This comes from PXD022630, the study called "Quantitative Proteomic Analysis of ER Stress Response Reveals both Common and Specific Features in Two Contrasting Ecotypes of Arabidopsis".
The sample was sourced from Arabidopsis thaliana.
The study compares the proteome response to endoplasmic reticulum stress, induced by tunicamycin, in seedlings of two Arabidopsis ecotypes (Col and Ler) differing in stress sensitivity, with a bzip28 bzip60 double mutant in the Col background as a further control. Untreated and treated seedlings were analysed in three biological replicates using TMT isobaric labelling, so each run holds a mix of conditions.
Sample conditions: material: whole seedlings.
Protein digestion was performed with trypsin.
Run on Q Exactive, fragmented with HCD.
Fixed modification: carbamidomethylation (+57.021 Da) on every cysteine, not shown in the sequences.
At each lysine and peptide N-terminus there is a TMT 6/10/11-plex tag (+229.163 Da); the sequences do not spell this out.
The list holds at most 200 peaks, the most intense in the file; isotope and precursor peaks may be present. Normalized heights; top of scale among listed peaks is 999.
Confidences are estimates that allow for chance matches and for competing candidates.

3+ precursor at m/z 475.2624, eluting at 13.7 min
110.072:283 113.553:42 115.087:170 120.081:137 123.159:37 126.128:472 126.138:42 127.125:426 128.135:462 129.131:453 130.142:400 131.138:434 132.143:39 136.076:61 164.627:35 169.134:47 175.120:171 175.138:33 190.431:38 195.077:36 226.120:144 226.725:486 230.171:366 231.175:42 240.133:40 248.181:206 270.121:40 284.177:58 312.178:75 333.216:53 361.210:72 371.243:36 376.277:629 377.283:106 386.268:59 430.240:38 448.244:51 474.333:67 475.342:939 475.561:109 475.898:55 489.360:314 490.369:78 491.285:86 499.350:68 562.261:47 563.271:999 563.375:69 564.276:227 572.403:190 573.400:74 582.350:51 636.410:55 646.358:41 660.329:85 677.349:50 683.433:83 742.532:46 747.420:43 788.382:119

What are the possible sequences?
{"MSDPQM(+15.99)IK": "90%"}

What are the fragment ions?
376.28 is y1+; 489.36 is y2+; 361.21 is b1+; 448.24 is b2+; 563.27 is b3+; 660.33 is b4+; 788.38 is b5+; 572.40 is y3-CH4SO+; 333.22 is a1+; 226.12 is int(PQ); 230.17 is intact tag; 126.13 is reporter ion; 127.13 is reporter ion; 128.14 is reporter ion; 129.13 is reporter ion; 130.14 is reporter ion; 131.14 is reporter ion; 132.14 is reporter ion isotope; 231.18 is intact tag isotope; 377.28 is y1+ isotope; 490.37 is y2+ isotope; 564.28 is b3+ isotope; 573.40 is y3-CH4SO+ isotope

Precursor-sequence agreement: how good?
m/z calculated: 475.2612. Resulting error: +2.6 ppm.

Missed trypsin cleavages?
None present.